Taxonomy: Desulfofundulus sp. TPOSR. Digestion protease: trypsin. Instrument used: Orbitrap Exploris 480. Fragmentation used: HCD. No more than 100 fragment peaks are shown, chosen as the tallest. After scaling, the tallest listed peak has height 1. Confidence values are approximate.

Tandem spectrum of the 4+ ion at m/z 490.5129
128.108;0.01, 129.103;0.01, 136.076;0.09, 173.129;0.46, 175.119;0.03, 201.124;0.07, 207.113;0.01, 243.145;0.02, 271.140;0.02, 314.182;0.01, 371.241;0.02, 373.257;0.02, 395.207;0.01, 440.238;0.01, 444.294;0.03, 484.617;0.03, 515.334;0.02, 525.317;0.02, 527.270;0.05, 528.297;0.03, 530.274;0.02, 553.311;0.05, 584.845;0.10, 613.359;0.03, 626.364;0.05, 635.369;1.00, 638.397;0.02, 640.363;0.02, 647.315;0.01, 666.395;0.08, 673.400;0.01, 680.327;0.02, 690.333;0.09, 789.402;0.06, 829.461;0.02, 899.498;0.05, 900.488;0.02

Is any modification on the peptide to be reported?
Modifications to report: none.

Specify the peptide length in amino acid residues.
Length: 19 residues.

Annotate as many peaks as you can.
175.12	y1 +R
440.24	y4 +GAH
527.27	y5 +S
690.33	y6 +Y
789.40	y7 +V
395.21	y7^2+
530.27	y11^2+
647.32	y13^2+ +YA
553.31	b5
666.40	b6 +I
829.46	b7 +Y
900.49	b8 +A
525.32	a5
638.40	a6
271.14	internal GGGV
136.08	Y immonium

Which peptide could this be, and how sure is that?
AERPVIYAGGGVVYSGAHR
Posterior probability: 99%
Close rivals: none in contention
Another precursor seems to contribute: SITLRPEGTAAVVR, charge 3, m/z 490.62; its peaks: b2 201.12, y3 373.26, y4 444.29, y5 515.33, y7 673.40, y9 899.50